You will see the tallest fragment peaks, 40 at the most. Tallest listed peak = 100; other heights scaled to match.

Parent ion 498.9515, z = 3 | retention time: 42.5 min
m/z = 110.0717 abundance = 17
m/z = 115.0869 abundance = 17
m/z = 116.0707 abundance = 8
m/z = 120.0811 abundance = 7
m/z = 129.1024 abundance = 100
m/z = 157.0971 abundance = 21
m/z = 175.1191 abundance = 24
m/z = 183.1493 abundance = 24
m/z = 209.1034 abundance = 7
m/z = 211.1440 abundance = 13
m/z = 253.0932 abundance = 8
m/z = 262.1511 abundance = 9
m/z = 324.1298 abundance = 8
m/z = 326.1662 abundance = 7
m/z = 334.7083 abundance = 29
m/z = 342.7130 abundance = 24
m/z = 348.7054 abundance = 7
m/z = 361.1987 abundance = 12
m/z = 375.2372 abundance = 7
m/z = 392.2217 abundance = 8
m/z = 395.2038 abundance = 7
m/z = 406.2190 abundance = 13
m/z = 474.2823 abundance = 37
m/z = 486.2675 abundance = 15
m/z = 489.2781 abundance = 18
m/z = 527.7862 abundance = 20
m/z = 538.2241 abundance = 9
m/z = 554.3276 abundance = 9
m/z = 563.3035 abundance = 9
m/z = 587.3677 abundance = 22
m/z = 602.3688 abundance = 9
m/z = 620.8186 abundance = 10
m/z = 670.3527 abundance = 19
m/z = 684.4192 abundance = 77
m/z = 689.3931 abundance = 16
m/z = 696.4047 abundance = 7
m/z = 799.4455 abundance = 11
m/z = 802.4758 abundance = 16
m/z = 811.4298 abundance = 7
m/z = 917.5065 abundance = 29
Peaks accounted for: 175.1191 (y1), 361.1987 (y2), 474.2823 (y3), 587.3677 (y4), 684.4192 (y5), 342.7130 (y5^2+), 799.4455 (y6), 486.2675 (b5), 696.4047 (b7), 348.7054 (b7^2+), 811.4298 (b8), 406.2190 (b8^2+)
Best candidate: GGKKDPLDPLLWR 0.99
Mods: none
Precursor error: -1.9 ppm
Share of listed intensity explained: 36%
Bonds covered: 7 of 12
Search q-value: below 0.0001
Protein's organism: Frankia alni
Apparently also in the isolation window: GVVDAHDLSLNISR (3+, m/z 499.27): 157.0971 (b2), 262.1511 (y2), 375.2372 (y3), 489.2781 (y4), 689.3931 (y6), 802.4758 (y7), 917.5065 (y8)

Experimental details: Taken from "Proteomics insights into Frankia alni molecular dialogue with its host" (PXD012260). Material from Frankia alni ACN14a was analysed. Cleavage enzyme: trypsin. The peptides were measured on Q Exactive.